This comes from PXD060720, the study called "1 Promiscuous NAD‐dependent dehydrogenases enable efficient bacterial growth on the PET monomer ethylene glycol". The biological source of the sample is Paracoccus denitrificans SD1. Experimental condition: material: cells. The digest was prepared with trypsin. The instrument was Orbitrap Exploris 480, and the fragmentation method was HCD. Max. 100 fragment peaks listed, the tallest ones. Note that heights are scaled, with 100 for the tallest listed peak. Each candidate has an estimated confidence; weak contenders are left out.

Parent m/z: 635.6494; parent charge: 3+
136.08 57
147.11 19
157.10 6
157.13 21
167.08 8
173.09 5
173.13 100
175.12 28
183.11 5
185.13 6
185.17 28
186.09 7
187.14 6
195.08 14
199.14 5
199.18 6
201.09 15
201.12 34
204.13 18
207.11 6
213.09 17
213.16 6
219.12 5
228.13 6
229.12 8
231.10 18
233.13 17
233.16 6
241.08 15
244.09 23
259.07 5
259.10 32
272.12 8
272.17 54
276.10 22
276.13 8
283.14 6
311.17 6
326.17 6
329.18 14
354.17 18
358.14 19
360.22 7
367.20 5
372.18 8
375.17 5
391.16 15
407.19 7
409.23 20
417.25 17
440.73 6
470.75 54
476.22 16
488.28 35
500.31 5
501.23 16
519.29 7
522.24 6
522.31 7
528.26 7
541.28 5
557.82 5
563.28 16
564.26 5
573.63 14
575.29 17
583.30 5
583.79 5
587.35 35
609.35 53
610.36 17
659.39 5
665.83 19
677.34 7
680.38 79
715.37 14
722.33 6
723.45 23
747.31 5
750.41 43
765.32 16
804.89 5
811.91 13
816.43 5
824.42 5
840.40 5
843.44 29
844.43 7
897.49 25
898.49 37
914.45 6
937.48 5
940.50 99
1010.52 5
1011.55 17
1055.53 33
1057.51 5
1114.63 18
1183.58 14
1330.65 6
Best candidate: TVQM[Oxidation]VFQDPYASLHPR
Chance of being right: 99%
Molecular formula: C85H129N23O25S
Calculated monoisotopic mass: 1903.9251 Da
Mass error: +0.7 ppm
Matched intensity: 51%
Cleavages seen: 14 of 15
Protein: Glutathione import ATP-binding protein GsiA (Pden_1252, A1B1G3)
Location: 81-96
Precursor neutral mass: 1903.926 Da
Residues whose order the peaks leave open: T1-V2
Fragment annotation:
Y immonium 136.08
a2+ 173.13
y1+ 175.12
b2-H2O+ 183.11
b2+ 201.12
internal-DP 213.09
internal-VQ 228.13
internal-QD 244.09
y2+ 272.17
internal-QM[Oxidation] 276.10
internal-FQ 276.13
b3-H2O+ 311.17
b3+ 329.18
internal-VQM[Oxidation] 375.17
internal-FQD 391.16
y3+ 409.23
y8++ 470.75
b4+ 476.22
y4+ 522.31
y9++ 528.26
b5+ 575.29
y10-NH3++ 583.79
y5+ 609.35
y11++ 665.83
y6+ 680.38
y12++ 715.37
y7+ 843.44
y8+ 940.50
y9+ 1055.53
y10+ 1183.58
y11+ 1330.65